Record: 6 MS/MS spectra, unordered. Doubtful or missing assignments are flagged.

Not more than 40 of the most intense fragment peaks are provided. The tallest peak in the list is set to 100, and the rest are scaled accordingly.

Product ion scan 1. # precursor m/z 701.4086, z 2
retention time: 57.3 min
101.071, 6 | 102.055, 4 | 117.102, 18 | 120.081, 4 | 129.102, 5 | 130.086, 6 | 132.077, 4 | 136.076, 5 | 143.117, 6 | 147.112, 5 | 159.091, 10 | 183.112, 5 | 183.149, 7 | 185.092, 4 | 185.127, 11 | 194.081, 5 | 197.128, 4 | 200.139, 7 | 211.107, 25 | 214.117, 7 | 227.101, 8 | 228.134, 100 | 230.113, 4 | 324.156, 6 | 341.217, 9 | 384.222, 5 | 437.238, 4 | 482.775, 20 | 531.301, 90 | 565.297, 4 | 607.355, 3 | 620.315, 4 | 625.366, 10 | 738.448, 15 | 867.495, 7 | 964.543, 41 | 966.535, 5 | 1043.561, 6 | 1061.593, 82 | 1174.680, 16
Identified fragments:
y1	185.127
y3	384.222
y5	625.366
y6	738.448
y7	867.495
y8	964.543
y8++	482.775
y9	1061.593
y9++	531.301
y10	1174.680
b2	228.134
b3	341.217
b2-NH3	211.107
a2	200.139
internal-PE	227.101
internal-PPE	324.156
internal-LPPE	437.238
internal-PPEIQ	565.297
imm(Q)	101.071
imm(E)	102.055
Top candidate: VQLPPEIQLAQR[Label:13C(6)15N(4)] - firm, 99%
Modifications: a heavy SILAC label on R12 | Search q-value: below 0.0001 | From protein: Ribosomal RNA processing protein 1 homolog A (RRP1, P56182)

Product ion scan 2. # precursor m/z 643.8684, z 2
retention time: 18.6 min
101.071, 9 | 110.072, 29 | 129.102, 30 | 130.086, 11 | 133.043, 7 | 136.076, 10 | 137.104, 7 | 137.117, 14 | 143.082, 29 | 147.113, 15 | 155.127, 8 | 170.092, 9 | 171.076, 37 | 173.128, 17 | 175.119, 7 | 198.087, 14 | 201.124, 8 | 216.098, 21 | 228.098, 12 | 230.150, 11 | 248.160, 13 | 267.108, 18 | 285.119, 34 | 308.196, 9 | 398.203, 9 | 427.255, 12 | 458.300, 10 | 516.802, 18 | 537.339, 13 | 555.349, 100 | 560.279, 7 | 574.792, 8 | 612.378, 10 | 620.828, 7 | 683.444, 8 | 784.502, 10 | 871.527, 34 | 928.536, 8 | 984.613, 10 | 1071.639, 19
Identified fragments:
y1	147.113
y2	248.160
y4	458.300
y5	555.349
y6	683.444
y7	784.502
y8	871.527
y9	984.613
y10	1071.639
b2	216.098
y1-H2O	129.102
y1-NH3	130.086
y2-H2O	230.150
y5-H2O	537.339
y8-H2O++	427.255
b2-H2O	198.087
b3-H2O	285.119
b4-H2O	398.203
internal-SI-CO	173.128
internal-SI	201.124
internal-PPL	308.196
Top candidate: [Carbamidomethyl]-GTSISTKPPLTK - fair, 70%; another sequence or form - speculative, 30%

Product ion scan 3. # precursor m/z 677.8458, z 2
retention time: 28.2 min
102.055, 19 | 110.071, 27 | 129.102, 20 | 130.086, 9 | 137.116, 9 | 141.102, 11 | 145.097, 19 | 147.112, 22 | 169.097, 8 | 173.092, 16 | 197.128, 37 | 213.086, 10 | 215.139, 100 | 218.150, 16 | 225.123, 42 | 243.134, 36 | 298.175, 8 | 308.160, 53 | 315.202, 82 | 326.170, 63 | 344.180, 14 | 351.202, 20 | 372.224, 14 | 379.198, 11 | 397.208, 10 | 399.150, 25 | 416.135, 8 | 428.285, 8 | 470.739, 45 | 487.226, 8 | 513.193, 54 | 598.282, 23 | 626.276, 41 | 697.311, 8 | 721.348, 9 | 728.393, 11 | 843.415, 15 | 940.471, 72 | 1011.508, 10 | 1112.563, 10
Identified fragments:
y1	147.112
y2	218.150
y3	315.202
y4	428.285
y6	728.393
y7	843.415
y8	940.471
y8++	470.739
y9	1011.508
y10	1112.563
b2	243.134
b3	344.180
y1-H2O	129.102
y1-NH3	130.086
y3-NH3	298.175
b2-H2O	225.123
b3-H2O	326.170
b4-H2O	397.208
a1	102.055
a2	215.139
internal-AP-CO	141.102
internal-TA-CO	145.097
internal-AP	169.097
internal-TA	173.092
internal-PD	213.086
internal-PDE[Carbamidomethyl]	399.150
internal-PDE[Carbamidomethyl]N	513.193
internal-PDE[Carbamidomethyl]NI	626.276
Top candidate: ELTAPDE[Carbamidomethyl]NIPAK - fair, 65%; ELTAPD[Carbamidomethyl]ENIPAK - speculative, 5%; another sequence or form - speculative, 30%
The peaks do not settle the modification site.

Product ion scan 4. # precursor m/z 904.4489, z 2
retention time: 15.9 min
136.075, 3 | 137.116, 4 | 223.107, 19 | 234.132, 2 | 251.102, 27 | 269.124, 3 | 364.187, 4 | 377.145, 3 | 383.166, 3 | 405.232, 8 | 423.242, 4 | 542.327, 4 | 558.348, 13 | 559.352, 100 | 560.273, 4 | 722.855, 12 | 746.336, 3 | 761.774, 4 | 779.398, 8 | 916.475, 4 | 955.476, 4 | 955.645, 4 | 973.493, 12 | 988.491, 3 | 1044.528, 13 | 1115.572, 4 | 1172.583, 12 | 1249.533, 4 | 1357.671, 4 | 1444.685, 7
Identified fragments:
y5	559.352
y10	916.475
y11	973.493
y12	1044.528
y13	1115.572
y14	1172.583
y17	1357.671
y18	1444.685
y18++	722.855
y19++	779.398
b2	251.102
b3	364.187
b16	1249.533
y1-H2O	137.116
y5-NH3	542.327
y11-H2O	955.476
b9-H2O	746.336
a2	223.107
internal-PGN	269.124
internal-PGNK[Label:13C(6)15N(2)]	405.232
imm(Y)	136.075
Top candidate: SYLSGGAGAAGGGGADPGNK[Label:13C(6)15N(2)]K[Label:13C(6)15N(2)] - good, 90%
Modifications: a heavy SILAC label on K20 and a heavy SILAC label on K21 | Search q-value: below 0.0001 | From protein: Transcriptional repressor protein YY1 (YY1, P25490)

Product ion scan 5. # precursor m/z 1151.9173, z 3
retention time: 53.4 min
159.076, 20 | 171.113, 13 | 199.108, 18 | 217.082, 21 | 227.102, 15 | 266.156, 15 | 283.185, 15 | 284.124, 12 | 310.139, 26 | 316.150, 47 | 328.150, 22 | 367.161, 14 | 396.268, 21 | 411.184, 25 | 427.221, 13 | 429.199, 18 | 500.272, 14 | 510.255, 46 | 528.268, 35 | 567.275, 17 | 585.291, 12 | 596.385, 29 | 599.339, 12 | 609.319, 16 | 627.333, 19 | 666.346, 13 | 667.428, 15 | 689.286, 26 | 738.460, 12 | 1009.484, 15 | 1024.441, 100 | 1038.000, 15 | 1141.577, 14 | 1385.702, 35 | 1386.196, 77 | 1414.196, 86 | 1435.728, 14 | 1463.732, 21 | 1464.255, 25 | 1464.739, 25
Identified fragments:
y19++	1038.000
y26++	1414.196
y27++	1463.732
b2	199.108
b3	328.150
b4	429.199
b5	528.268
b6	627.333
b3-H2O	310.139
b4-H2O	411.184
b5-H2O	510.255
b6-H2O	609.319
a2	171.113
a5	500.272
a6	599.339
internal-PETV	427.221
Top candidate: TPETVVPTALELQPSTSTD[Carbamidomethyl]RPVTSEPTSQATR - speculative, 15%; TPETVVPTALELQPSTSTDRPVTSE[Carbamidomethyl]PTSQATR - speculative, 15%; TPETVVPTALE[Carbamidomethyl]LQPSTSTDRPVTSEPTSQATR - speculative, 5%; another sequence or form - fair, 65%
The peaks do not settle the modification site.

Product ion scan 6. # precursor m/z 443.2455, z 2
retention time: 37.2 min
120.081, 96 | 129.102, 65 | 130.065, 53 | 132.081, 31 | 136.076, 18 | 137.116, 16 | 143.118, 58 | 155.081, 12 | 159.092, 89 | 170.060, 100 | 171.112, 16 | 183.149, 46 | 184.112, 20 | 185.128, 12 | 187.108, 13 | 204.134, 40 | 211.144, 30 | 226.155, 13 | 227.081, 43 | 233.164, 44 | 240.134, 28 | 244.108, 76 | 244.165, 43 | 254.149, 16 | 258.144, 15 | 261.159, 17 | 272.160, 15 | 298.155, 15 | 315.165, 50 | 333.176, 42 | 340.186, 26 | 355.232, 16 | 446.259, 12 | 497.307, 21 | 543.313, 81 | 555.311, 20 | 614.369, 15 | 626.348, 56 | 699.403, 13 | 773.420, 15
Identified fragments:
y1	204.134
y2	333.176
y3	446.259
y4	543.313
y4++	272.160
y6	699.403
b2	244.108
y1-NH3	187.108
y2-H2O	315.165
internal-GVP	254.149
internal-PIE	340.186
imm(W)	159.092
Top candidate: WGVPIEK[Carbamidomethyl] - tentative, 60%; WGVPIE[Carbamidomethyl]K - speculative, 10%; another sequence or form - speculative, 30%
The peaks do not settle the modification site.

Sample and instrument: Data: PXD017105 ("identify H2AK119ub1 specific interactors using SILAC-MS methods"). Source species: Homo sapiens. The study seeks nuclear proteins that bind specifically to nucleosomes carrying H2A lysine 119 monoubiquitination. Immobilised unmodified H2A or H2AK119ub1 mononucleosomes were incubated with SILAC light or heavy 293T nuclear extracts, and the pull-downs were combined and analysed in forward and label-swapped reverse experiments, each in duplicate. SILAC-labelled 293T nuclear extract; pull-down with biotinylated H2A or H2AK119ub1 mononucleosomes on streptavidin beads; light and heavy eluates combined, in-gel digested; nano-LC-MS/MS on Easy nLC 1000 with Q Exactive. Conditions of this sample: strain: HEK293T; material: nuclear extract pull-down; extract: mononucleosome pull-down, in-gel digest; bait: H2AK119ub1 mononucleosome and unmodified H2A mononucleosome mixed. The enzyme used for digestion was trypsin. MS2 spectra: HCD, acquired on Q Exactive.